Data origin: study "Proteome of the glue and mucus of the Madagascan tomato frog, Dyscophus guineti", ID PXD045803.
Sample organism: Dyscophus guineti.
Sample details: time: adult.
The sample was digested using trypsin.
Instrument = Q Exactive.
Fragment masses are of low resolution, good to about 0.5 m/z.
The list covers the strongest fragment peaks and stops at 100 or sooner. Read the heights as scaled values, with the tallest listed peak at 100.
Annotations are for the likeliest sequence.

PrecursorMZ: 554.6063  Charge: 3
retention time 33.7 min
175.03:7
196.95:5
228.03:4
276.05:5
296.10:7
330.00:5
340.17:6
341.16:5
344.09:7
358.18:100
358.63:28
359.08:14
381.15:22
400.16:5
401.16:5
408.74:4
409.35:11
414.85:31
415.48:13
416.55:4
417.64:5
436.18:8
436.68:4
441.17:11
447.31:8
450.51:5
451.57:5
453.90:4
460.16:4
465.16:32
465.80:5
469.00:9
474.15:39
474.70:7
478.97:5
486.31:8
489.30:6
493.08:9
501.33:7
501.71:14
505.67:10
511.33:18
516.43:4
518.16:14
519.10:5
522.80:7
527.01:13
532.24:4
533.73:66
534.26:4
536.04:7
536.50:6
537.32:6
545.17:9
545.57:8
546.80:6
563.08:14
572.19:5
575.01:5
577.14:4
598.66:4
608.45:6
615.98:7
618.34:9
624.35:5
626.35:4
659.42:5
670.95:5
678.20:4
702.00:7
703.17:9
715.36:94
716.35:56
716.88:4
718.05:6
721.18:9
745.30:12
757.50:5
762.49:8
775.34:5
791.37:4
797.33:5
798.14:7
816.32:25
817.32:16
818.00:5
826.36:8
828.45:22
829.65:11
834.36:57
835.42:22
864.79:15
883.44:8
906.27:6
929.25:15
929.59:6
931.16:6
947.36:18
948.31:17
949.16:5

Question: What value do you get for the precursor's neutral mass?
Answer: Mass (neutral) 1660.797 Da, computed as (m/z − 1.00728) × 3.

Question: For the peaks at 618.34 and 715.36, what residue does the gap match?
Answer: The spacing comes out at 97.02. That corresponds to proline (P), residue mass 97.05.

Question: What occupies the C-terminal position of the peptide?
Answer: It is lysine (K).

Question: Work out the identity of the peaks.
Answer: 618.34 y6+; 715.36 y7+; 358.18 y7++; 828.45 y8+; 414.85 y8++; 745.30 y15++; 563.08 b6+; 721.18 b8+; 834.36 b9+; 947.36 b10+; 474.15 b10++; 545.17 b6-H2O+; 703.17 b8-H2O+; 816.32 b9-H2O+; 465.16 b10-H2O++; 716.35 y7+ isotope; 817.32 b9-H2O+ isotope; 829.65 y8+ isotope; 835.42 b9+ isotope

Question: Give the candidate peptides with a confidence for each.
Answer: GDSGDMSAILPVDSLGK
Certainty: almost certain

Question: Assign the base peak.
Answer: At m/z 358.18 the ion is y7++, which denotes the last 7 residues (PVDSLGK), charge 2+.

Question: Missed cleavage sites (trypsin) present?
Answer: It has none.

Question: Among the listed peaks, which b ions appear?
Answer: b6, b8, b9 and b10.

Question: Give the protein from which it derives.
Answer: PRIT domain-containing protein (A0AAU7BBB6), residues 2087 to 2103.